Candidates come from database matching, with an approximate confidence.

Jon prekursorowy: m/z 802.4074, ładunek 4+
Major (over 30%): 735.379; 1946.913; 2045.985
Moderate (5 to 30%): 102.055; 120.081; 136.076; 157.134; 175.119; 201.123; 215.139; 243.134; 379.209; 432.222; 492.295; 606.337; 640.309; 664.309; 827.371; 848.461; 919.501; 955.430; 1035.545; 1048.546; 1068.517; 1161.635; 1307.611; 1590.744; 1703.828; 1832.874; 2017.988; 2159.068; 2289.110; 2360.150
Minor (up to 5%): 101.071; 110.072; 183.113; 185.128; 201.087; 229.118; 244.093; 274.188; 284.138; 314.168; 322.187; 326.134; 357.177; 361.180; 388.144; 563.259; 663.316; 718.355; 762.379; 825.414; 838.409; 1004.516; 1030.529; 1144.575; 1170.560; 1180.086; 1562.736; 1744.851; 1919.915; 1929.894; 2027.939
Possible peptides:
  SDHDRIFVEAHPWIENVLEAIENLGFR (99%)
Modifications: none
Error: +1.9 ppm
Backbone bonds with an ion: 16 of 26
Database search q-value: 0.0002
Source protein: Sporulation-control protein spo0M (spo0M, P71088)
Location: 127-153
Observed mass: 3205.600 Da
Stretches of unproven order: S1-A10, P12-W13
Peak annotations: 102.06 = imm E, 110.07 = imm H, 120.08 = imm F, 157.13 = internal AI-CO, 175.12 = y1, 185.13 = internal AI, 201.09 = internal EA, 201.12 = internal VE-CO, 215.14 = internal IE-CO, 229.12 = internal VE, 243.13 = internal IE, 244.09 = internal EN, 284.14 = internal PW, 322.19 = y2, 357.18 = internal IEN, 379.21 = y3, 432.22 = internal NLGF, 492.30 = y4, 606.34 = y5, 640.31 = internal PWIEN, 718.36 = y6-NH3, 735.38 = y6, 848.46 = y7, 919.50 = y8, 1030.53 = y9-H2O, 1048.55 = y9, 1161.64 = y10, 1170.56 = b10, 1180.09 = b20++, 1307.61 = b11, 1590.74 = b13, 1703.83 = b14, 1832.87 = b15, 1929.89 = b16-NH3, 1946.91 = b16, 2017.99 = a17, 2045.99 = b17, 2159.07 = b18

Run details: In terms of species, the sample is from Bacillus subtilis subsp. subtilis str. 168. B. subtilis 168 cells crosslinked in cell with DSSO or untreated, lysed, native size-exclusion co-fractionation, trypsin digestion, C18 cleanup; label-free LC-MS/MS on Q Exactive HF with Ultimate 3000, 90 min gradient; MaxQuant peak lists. The sample: strain: 168. The protease used was trypsin.